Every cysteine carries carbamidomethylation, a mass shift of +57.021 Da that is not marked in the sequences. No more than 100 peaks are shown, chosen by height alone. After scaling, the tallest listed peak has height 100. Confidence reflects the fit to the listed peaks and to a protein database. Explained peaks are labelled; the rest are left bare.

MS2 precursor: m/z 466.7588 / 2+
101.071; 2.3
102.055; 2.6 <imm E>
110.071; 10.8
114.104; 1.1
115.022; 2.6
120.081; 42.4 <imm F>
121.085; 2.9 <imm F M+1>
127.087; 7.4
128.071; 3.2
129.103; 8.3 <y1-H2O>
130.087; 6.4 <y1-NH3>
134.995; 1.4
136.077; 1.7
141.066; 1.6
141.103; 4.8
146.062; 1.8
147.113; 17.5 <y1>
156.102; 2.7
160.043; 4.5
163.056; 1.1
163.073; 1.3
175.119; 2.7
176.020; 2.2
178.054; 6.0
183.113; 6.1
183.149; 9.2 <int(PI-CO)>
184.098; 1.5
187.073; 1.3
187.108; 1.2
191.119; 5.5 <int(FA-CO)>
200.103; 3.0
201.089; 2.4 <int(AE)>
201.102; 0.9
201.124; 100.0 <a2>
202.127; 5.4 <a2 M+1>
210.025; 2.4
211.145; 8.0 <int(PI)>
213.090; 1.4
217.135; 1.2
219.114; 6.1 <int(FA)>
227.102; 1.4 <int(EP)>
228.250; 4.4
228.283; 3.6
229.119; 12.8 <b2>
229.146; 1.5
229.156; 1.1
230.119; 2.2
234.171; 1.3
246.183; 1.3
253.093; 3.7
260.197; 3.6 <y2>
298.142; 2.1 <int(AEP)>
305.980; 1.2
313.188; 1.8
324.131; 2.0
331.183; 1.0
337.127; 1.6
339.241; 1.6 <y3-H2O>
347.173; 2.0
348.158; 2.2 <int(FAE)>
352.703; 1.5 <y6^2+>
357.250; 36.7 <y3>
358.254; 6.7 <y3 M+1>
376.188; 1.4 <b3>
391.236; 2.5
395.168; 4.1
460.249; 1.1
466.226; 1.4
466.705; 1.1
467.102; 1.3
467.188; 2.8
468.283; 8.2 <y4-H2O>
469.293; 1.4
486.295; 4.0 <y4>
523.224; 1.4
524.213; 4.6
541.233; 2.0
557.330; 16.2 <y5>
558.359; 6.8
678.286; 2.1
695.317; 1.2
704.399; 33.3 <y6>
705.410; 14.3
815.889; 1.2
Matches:
1. DLFAEPIK (confident)
Modifications: none | Chemical formula: C44H69N9O13 | Calculated monoisotopic mass: 931.5015 Da | Matched intensity: 69% | Stretches of unproven order: D1-L2

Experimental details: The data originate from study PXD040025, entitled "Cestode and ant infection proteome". Species sampled: Temnothorax nylanderi. Haemolymph in ammonium bicarbonate, reduced (DTT), alkylated (iodoacetamide), LysC/trypsin digested, C18 StageTip; nanoLC 50 cm C18, 90 min gradient, Orbitrap Exploris 480 Top20 DDA with HCD. Protein digestion was performed with trypsin. Tandem mass spectra were obtained by HCD.